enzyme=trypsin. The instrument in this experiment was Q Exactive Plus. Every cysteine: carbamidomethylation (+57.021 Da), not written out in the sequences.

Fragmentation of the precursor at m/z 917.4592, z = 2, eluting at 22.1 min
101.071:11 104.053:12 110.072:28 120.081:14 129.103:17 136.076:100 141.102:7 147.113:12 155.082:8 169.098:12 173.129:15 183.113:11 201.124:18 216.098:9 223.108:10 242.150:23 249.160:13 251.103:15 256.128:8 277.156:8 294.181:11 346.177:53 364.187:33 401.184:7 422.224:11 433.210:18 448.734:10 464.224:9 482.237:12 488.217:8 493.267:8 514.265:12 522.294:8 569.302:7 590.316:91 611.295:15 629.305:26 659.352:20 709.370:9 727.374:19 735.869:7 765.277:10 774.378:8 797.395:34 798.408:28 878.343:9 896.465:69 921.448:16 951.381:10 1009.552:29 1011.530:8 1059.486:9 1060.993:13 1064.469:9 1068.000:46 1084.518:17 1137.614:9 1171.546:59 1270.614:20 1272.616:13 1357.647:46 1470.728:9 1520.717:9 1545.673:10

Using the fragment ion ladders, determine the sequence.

Given a precursor m/z of 917.4592 and a charge of 2+, the neutral mass equals 1832.904 Da.

y series (read from the C-terminus; start 19.018, water plus a proton):
y1 147.113: +128.095 = K
y2 294.181: +147.068 = F
y4 522.294: +228.113 = a gap, perhaps D + L/I, or E + V, or M + P
y5 659.352: +137.058 = H
y6 774.378: +115.026 = D
y7 921.448: +147.070 = F
y8 1084.518: +163.070 = Y
y9 1171.546: +87.028 = S
y10 1270.614: +99.068 = V
y11 1357.647: +87.033 = S
y12 1470.728: +113.081 = L/I
Whole peptide (MH+) minus the last y ion: 363.18 = residues left unassigned

From a start of one proton (1.007), the b ions read from the N-terminal end:
b2 201.124: +200.117 = a gap, perhaps L/I + S, or T + V
b3 364.187: +163.063 = Y

Partial sequence: [gap 200.117]YLSVSYFDH[gap 228.113]FK. L = Leu or Ile.

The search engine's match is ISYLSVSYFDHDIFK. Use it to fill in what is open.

- IS: calculated 200.116, observed 200.117
- DI: calculated 228.111, observed 228.113
Total: 1832.899 Da calculated, 1832.904 Da from the precursor.

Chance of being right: 99%
Interpreted peaks: 147.11 = y(1) +K | 294.18 = y(2) +F | 522.29 = y(4) +DI | 659.35 = y(5) +H | 774.38 = y(6) +D | 921.45 = y(7) +F | 1084.52 = y(8) +Y | 1171.55 = y(9) +S | 1270.61 = y(10) +V | 1357.65 = y(11) +S | 1470.73 = y(12) +L | 735.87 = y(12)^2+ | 201.12 = b(2) +IS | 364.19 = b(3) +Y | 129.10 = y(1)-H2O | 277.16 = y(2)-NH3 | 183.11 = b(2)-H2O | 346.18 = b(3)-H2O | 173.13 = a(2) | 223.11 = int SY-CO | 251.10 = int SY | 110.07 = Imm-H | 120.08 = Imm-F | 136.08 = Imm-Y